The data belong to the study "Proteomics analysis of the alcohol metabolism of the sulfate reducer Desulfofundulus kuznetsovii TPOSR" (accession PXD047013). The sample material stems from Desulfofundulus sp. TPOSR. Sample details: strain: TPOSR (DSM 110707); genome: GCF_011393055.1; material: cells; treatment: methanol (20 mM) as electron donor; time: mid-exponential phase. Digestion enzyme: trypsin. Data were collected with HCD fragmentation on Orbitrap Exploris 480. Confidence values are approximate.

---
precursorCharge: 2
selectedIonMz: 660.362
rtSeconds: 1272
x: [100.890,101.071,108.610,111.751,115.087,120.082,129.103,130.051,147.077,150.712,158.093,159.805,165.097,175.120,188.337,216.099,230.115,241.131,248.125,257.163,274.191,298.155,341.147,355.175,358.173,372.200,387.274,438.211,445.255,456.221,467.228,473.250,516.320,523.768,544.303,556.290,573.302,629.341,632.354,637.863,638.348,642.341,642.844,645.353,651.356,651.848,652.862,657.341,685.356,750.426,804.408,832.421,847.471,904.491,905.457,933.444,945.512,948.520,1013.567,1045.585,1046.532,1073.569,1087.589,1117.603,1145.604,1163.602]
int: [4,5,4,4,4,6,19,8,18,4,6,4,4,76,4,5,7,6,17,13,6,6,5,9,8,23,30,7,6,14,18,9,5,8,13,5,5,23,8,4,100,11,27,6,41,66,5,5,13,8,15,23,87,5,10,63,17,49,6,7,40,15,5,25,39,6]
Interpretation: GGTRTPSFELVR (prob. 99%)
Modified residues: none; Explained intensity: 65%; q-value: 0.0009; Observed mass: 1318.709 Da; Order not fixed by the main ion series: G1-T3
Peak assignments:
120.082 immonium F
158.093 y1-NH3+
175.120 y1+
216.099 b3+
257.163 y2-NH3+
274.191 y2+
355.175 b4-NH3+
372.200 b4+
387.274 y3+
445.255 a5+
456.221 b5-NH3+
467.228 b9++
473.250 b5+
516.320 y4+
523.768 b10++
544.303 y9-NH3++
573.302 b11++
629.341 a7+
651.356 p-H2O++
651.848 p-NH3++
657.341 b7+
750.426 y6+
804.408 b8+
847.471 y7+
905.457 a9+
933.444 b9+
948.520 y8+
1046.532 b10+
1087.589 y9-NH3+
1117.603 a11+
1145.604 b11+